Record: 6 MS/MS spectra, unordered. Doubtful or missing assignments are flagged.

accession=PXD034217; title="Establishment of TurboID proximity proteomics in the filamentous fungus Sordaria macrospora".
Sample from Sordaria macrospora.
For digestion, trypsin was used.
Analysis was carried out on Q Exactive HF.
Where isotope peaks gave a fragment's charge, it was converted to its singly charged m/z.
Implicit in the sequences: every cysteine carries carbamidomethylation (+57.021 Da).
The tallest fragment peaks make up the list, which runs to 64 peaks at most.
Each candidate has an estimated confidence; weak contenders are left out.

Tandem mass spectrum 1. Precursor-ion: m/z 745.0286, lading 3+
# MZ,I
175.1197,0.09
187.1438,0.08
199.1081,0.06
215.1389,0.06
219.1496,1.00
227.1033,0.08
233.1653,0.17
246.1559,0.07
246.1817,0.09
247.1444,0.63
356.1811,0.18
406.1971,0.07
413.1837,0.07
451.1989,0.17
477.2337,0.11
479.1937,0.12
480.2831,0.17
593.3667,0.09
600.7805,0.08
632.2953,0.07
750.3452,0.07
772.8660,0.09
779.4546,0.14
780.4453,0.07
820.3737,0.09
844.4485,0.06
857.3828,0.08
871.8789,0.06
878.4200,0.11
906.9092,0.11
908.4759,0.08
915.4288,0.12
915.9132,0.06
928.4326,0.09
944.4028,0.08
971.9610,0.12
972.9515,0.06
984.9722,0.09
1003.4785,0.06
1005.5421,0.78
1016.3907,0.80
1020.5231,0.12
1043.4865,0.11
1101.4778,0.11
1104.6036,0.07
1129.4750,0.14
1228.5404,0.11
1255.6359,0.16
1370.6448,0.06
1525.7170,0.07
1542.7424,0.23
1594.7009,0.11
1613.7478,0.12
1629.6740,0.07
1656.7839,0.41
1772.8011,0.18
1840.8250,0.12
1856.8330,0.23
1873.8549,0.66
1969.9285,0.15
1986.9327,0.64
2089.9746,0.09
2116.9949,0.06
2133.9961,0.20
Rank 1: VFITDDATDLVPEWLSFVK plus a calcium ion in place of two protons (+37.947 Da), site not determined
Confidence: 0.90
Could also be: none
Labelled peaks:
int. IT-CO 187.1438
int. PE-CO 199.1081
int. IT 215.1389
a2+ 219.1496
int. PE 227.1033
y2+ 246.1817
b2+ 247.1444
int. PEW 413.1837
int. FITD 477.2337
y4+ 480.2831
y5+ 593.3667
y6+ 779.4546
y14-H2O++ 820.3737
y7+ 908.4759
y16-H2O++ 928.4326
y17-H2O++ 984.9722
y8+ 1005.5421
b9+ 1016.3907
a10+ 1101.4778
y9+ 1104.6036
b10+ 1129.4750
b11+ 1228.5404
y11+ 1370.6448
y13-NH3+ 1525.7170
y13+ 1542.7424
y15+ 1772.8011
b16+ 1840.8250
y16-NH3+ 1856.8330
y16+ 1873.8549
y17+ 1986.9327
y18-NH3+ 2116.9949
y18+ 2133.9961

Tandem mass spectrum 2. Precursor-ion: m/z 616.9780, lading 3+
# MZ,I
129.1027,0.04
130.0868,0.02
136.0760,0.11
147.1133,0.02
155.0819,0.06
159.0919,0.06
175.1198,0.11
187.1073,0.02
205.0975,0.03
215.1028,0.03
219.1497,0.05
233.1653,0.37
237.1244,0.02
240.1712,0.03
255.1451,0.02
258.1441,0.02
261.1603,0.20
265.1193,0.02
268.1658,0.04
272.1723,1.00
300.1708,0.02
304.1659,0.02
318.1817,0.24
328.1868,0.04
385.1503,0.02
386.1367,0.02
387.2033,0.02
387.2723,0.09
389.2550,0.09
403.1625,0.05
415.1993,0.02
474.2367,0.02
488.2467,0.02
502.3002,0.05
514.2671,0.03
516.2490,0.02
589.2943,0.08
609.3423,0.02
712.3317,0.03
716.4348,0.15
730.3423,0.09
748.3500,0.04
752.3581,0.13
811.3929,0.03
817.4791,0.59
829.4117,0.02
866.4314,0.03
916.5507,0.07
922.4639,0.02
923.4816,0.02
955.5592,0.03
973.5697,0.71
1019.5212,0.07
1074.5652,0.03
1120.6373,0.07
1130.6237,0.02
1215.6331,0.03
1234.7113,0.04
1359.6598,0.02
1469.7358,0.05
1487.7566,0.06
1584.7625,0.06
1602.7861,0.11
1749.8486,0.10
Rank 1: VFDALNDIHQLEVGIK + a calcium ion in place of two protons (+37.947 Da) (site open)
Confidence: 0.40
Could also be: none
Labelled peaks:
y1-H2O+ 129.1027
y1-NH3+ 130.0868
y1+ 147.1133
a2+ 219.1497
b4-H2O+ 415.1993
y15-H2O++ 866.4314
y9+ 1074.5652
y13-H2O+ 1469.7358
y13+ 1487.7566
y14-H2O+ 1584.7625
y14+ 1602.7861
y15+ 1749.8486

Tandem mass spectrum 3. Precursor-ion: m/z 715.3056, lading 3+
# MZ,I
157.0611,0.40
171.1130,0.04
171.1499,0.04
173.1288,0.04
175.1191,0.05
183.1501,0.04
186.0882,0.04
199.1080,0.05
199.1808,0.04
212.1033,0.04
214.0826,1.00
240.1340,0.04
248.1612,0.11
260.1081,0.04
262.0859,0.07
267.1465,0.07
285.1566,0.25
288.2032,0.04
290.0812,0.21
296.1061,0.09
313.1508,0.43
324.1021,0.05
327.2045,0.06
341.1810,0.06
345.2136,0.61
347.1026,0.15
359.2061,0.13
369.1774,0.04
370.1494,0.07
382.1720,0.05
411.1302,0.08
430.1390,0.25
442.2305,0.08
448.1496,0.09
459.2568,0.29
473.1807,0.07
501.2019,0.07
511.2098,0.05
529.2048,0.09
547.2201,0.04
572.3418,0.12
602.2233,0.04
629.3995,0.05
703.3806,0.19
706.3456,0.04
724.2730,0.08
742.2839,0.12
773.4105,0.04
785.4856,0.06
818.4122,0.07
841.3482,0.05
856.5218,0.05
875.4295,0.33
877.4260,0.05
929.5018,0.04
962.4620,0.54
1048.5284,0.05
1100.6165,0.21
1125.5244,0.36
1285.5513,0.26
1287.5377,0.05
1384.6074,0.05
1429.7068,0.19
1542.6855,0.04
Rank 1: [Formyl]-AGGVCEGTVCYSGDMLNPTK
Confidence: 0.90
Could also be: none
Residues the ladder does not order: A1-G2, G7-V9, T19-K20
Labelled peaks:
b2+ 157.0611
int. PT-CO 171.1130
a3+ 186.0882
int. PT 199.1080
int. NP 212.1033
b3+ 214.0826
y2+ 248.1612
int. VC 260.1081
int. CE-CO 262.0859
a4+ 285.1566
int. CE 290.0812
int. CY-CO 296.1061
b4+ 313.1508
int. CY 324.1021
y3-H2O+ 327.2045
y3+ 345.2136
int. CEG 347.1026
int. CYS 411.1302
y4-NH3+ 442.2305
int. CEGT 448.1496
y4+ 459.2568
b5+ 473.1807
y5+ 572.3418
b6+ 602.2233
y6+ 703.3806
b8-H2O+ 742.2839
y7+ 818.4122
b9-H2O+ 841.3482
y8+ 875.4295
y9+ 962.4620
y10+ 1125.5244
y11+ 1285.5513
y14+ 1542.6855

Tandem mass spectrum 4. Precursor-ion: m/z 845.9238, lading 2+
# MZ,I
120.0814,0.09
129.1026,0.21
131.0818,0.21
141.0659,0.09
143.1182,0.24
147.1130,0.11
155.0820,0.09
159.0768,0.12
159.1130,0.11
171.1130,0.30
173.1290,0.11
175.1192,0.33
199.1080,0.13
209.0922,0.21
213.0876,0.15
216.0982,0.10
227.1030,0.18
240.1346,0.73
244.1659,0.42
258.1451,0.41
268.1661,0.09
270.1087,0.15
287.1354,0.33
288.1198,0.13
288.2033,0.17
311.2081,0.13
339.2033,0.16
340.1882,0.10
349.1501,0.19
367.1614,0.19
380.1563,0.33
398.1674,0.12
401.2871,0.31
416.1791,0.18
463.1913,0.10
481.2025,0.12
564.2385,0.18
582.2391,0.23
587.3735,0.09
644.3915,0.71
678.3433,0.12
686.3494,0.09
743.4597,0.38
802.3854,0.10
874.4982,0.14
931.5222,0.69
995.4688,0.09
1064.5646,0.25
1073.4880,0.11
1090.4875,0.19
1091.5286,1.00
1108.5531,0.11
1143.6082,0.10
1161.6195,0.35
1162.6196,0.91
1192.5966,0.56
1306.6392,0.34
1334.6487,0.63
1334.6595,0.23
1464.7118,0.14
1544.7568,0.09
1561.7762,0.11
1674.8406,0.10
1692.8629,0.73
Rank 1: AVSVPELTQQ[Deamidated]MFDPK
Confidence: 0.50
Could also be: AVSVPELTQ[Deamidated]QMFDPK, probability 0.45
The fragments leave the site open.
Labelled peaks (best match):
imm. F 120.0814
y1-H2O+ 129.1026
a2+ 143.1182
y1+ 147.1130
b2+ 171.1130
b3-H2O+ 240.1346
y2+ 244.1659
b3+ 258.1451
b4-H2O+ 339.2033
int. PEL 340.1882
y8+ 995.4688
y9-NH3+ 1091.5286
y9+ 1108.5531
y11+ 1334.6487
b14+ 1544.7568

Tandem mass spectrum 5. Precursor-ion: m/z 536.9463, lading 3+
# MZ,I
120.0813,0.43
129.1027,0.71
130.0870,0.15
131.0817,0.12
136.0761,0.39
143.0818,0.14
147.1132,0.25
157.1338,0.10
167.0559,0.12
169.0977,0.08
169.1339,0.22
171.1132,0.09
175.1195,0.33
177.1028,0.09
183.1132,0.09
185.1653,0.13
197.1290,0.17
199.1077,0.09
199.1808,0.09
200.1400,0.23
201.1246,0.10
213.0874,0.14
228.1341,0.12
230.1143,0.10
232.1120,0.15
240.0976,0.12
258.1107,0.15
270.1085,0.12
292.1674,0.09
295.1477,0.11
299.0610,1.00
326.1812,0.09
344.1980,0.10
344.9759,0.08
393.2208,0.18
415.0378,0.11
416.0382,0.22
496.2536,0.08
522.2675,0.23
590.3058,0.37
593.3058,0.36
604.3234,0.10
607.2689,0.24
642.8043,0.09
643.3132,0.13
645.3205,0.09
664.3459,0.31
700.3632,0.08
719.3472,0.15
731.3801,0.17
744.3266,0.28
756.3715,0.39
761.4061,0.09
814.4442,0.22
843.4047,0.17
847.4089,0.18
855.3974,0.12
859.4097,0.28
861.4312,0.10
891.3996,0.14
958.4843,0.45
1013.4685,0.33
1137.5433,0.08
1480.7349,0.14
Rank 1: KPVFFVFHGGS[Formyl]GSSK
Confidence: 0.30
Could also be: KPVFFVFHGGSGS[Formyl]SK, probability 0.30; KPVFFVFHGGSGSS[Formyl]K, probability 0.30
The fragments leave the site open.
Labelled peaks (best match):
imm. F 120.0813
y1-H2O+ 129.1027
y1-NH3+ 130.0870
y1+ 147.1132
b4-NH3++ 228.1341
y7+ 607.2689
y12++ 642.8043
y8+ 744.3266
y9+ 891.3996
y11+ 1137.5433
y14+ 1480.7349

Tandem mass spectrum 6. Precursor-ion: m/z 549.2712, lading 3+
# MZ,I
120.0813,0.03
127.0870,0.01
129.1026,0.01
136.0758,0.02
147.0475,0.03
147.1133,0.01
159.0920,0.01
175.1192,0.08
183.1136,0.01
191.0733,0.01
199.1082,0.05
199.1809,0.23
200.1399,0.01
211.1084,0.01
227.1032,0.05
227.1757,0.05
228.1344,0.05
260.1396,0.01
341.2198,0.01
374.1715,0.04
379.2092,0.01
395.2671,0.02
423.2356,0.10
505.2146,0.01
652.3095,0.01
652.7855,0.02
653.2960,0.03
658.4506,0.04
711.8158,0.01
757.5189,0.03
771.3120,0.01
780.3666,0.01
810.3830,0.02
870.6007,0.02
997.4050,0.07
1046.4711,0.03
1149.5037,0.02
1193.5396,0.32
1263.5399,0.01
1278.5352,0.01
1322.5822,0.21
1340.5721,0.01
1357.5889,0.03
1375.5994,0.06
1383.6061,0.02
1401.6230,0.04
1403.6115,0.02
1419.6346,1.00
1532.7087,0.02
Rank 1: none found